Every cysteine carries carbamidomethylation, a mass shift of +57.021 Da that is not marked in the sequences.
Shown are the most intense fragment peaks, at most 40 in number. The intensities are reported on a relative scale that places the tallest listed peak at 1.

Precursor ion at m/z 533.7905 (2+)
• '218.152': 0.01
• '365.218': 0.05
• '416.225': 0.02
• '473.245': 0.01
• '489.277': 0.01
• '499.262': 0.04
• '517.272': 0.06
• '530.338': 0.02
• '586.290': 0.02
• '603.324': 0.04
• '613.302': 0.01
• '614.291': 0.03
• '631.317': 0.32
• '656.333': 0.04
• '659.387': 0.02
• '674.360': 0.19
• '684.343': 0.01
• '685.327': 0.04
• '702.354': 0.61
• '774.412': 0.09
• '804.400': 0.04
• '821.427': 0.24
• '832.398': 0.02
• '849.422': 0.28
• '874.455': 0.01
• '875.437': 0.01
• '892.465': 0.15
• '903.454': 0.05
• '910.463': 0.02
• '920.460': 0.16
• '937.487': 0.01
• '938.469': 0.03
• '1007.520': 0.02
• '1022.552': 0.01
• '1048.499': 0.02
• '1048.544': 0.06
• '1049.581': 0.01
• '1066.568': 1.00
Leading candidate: RATSTNAFAK
Estimated confidence: confident
Mods: none; Elemental formula: C45H75N15O15; Calculated mass: 1065.5567 Da; Share of listed intensity explained: 87%; Cleavages seen: 7 of 9; Protein's organism: Chryseobacterium nematophagum; Order taken from the database: A2-S4
Ions assigned:
y(2): 218.152
y(3): 365.218
b(4): 416.225
a(5): 489.277
b(5)-H2O: 499.262
b(5): 517.272
a(6): 603.324
b(6)-H2O: 613.302
b(6)-NH3: 614.291
b(6): 631.317
a(7): 674.360
b(7)-H2O: 684.343
b(7)-NH3: 685.327
b(7): 702.354
a(8): 821.427
b(8)-NH3: 832.398
b(8): 849.422
a(9): 892.465
y(9): 910.463
b(9): 920.460
prec: 1066.568

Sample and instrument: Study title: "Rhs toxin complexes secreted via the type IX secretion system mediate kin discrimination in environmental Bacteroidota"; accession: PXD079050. Organism of origin: Chryseobacterium nematophagum. Recorded for this sample: material: culture supernatant (secreted proteins); genotype: wild type; time: overnight culture; extract: TCA precipitation. Peptides were produced with trypsin as the protease. The instrument used was timsTOF HT.